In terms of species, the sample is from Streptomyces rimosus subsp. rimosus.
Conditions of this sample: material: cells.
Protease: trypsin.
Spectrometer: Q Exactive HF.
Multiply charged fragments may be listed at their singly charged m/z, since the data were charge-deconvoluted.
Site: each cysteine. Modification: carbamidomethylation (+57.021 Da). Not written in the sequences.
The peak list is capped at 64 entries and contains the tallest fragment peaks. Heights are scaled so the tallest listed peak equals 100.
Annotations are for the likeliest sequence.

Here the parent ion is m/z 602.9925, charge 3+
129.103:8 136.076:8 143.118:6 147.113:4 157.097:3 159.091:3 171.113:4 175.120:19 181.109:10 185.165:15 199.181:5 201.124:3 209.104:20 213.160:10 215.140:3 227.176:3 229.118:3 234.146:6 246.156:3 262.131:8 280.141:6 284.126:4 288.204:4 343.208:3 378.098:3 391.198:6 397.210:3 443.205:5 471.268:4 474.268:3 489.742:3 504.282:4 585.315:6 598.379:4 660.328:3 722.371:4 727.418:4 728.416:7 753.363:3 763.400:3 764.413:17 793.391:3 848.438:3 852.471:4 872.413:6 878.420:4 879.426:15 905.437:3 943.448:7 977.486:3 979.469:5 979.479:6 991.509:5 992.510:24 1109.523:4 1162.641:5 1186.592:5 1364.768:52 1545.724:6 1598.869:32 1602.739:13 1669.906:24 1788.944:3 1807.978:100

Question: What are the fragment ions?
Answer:
m/z 175.120: y1+ +R
m/z 246.156: y2+ +A
m/z 343.208: y3+ +P
m/z 598.379: y5+ +VR
m/z 727.418: y6+ +E
m/z 1364.768: y13+
m/z 764.413: y14++ +Y
m/z 1598.869: y15+ +A
m/z 1669.906: y16+ +A
m/z 209.104: b2+ +HA
m/z 280.141: b3+ +A
m/z 443.205: b4+ +Y
m/z 852.471: y8-NH3+
m/z 262.131: b3-H2O+
m/z 991.509: b10-H2O+
m/z 181.109: a2+
m/z 284.126: internal PGE
m/z 397.210: internal PGEL
m/z 136.076: immonium Y

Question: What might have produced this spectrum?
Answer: HAAYPGELVAAEVRPAR, probability 99%

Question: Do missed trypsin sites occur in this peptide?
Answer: None.